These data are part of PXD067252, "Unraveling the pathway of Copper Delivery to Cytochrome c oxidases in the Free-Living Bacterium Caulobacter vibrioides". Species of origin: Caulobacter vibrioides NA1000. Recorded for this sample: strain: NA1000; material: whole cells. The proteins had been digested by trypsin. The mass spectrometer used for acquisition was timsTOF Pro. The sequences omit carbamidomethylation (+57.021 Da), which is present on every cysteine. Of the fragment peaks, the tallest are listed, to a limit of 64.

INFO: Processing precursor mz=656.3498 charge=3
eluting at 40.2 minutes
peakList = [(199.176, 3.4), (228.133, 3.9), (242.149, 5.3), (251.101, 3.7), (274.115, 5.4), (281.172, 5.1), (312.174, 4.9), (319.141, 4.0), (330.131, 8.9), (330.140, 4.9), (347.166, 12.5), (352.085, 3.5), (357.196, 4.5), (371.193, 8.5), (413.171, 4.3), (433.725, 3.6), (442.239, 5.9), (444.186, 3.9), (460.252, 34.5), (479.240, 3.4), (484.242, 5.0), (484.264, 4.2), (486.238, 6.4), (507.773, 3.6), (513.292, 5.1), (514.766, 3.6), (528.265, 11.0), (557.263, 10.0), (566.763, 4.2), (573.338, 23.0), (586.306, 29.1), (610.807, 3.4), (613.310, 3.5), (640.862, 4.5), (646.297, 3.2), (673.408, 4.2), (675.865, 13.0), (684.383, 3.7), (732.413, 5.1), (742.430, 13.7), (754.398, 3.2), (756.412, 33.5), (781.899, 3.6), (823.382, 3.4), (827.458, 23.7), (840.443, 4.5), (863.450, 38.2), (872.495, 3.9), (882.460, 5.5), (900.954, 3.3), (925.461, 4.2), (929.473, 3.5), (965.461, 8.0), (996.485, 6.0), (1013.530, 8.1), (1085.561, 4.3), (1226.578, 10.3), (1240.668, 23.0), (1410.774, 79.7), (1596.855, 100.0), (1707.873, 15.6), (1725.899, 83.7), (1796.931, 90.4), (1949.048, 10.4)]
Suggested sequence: GLAEWGLRPDEAVIIGDR
Match confidence: high, 99%
Not ruled out: none in contention
Formula: C87H139N25O27
Calculated mass: 1966.0272 Da
Precursor error: +0.2 ppm
Matched intensity: 65%
Cleavages seen: 10 of 17
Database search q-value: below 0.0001
Taxon: Caulobacter vibrioides
Assigned peaks: 347.166 = y3 +GDR; 460.252 = y4 +I; 573.338 = y5 +I; 872.495 = y8 +EAV; 1240.668 = y11 +RPD; 1410.774 = y13 +GL; 1596.855 = y14 +W; 1725.899 = y15 +E; 863.450 = y15²⁺; 1796.931 = y16 +A; 242.149 = b3 +GLA; 371.193 = b4 +E; 557.263 = b5 +W; 442.239 = b8²⁺ +GLR; 754.398 = b14²⁺; 330.140 = y3-NH3; 1707.873 = y15-H2O; 433.725 = b8-NH3²⁺; 444.186 = int. AEWG; 486.238 = int. EWGL; 513.292 = int. WGLR